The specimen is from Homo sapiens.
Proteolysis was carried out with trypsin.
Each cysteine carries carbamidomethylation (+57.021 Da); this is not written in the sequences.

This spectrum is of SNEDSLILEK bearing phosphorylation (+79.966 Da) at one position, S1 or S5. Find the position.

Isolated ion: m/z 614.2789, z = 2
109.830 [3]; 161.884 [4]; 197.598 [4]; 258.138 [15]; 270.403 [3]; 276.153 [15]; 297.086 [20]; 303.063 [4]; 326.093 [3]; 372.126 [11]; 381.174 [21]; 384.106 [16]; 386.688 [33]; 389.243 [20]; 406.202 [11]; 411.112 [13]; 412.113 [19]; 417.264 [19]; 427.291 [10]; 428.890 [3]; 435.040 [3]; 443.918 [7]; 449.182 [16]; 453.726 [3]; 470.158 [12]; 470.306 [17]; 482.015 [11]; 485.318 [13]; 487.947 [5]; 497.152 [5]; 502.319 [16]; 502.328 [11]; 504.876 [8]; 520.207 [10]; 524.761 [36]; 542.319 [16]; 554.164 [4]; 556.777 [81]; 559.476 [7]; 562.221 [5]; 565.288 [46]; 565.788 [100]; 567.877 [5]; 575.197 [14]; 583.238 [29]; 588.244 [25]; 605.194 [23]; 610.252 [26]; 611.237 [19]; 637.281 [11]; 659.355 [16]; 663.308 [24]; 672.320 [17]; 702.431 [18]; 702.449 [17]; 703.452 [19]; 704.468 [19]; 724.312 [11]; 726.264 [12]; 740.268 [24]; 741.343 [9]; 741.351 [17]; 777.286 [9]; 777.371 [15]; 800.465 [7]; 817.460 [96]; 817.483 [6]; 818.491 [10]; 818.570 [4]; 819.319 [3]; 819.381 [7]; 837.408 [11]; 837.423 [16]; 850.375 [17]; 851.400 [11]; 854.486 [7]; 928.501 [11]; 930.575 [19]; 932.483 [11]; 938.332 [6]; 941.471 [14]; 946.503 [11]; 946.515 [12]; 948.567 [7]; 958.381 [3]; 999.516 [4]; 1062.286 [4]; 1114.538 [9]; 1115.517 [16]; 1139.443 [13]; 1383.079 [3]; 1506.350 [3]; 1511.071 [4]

The site of modification is S1; the peptide is S(+79.97)NEDSLILEK. Take y6 at 702.431, y7 at 817.460 and y8 at 946.503: this evidence fits S1 and not S5.

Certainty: 0.99
Assignments:
y7 817.460
precursor-H3PO4^2+ 565.288
y3 389.243
y6 702.431
y2-H2O 258.138
y2 276.153
y4 502.328
y8-H2O 928.501
y8 946.503
b7-H3PO4 741.343